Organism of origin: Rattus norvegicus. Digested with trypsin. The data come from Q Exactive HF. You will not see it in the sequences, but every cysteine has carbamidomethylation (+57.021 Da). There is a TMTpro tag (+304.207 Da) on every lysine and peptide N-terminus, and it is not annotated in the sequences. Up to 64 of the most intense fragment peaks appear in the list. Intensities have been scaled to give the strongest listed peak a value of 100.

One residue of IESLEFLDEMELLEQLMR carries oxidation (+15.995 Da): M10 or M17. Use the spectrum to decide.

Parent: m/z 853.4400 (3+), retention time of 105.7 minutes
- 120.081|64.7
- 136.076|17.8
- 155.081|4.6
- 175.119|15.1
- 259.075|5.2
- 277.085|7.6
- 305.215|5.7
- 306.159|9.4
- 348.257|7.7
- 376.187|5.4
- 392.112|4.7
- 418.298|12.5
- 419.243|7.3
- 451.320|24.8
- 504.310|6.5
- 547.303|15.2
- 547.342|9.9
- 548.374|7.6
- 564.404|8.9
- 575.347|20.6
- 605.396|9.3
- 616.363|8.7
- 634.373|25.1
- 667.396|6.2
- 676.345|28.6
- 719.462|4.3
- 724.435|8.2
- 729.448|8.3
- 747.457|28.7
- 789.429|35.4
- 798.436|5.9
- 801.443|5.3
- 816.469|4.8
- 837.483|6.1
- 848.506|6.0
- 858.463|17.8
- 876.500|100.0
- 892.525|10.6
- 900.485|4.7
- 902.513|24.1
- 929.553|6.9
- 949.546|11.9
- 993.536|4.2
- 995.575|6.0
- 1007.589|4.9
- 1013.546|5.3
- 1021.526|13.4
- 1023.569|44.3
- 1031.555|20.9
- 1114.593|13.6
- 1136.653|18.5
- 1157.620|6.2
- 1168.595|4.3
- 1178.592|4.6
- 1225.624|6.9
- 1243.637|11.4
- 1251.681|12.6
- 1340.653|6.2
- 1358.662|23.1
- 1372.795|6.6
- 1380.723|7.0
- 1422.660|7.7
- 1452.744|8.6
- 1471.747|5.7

M10 is the site: IESLEFLDEM[+15.9949]ELLEQLMR. Checked against y5 at 676.345, y6 at 789.429 and y7 at 902.513: M10 fits, no fit for M17.

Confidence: 99%
Assigned peaks:
mz,ion
120.081,immonium F
175.119,y1
259.075,int EM[+15.9949]-18
277.085,int EM[+15.9949]
305.215,intact tag
306.159,y2
376.187,int FLD
392.112,int DEM[+15.9949]
418.298,b1
419.243,y3
547.303,y4
547.342,b2
616.363,b3-18
634.373,b3
676.345,y5
719.462,a4
729.448,b4-18
747.457,b4
789.429,y6
848.506,a5
876.500,b5
902.513,y7
995.575,a6
1013.546,y8-18
1023.569,b6
1031.555,y8
1114.593,y9-64
1136.653,b7
1178.592,y9
1243.637,y10-64
1251.681,b8
1358.662,y11-64
1380.723,b9
1422.660,y11
1471.747,y12-64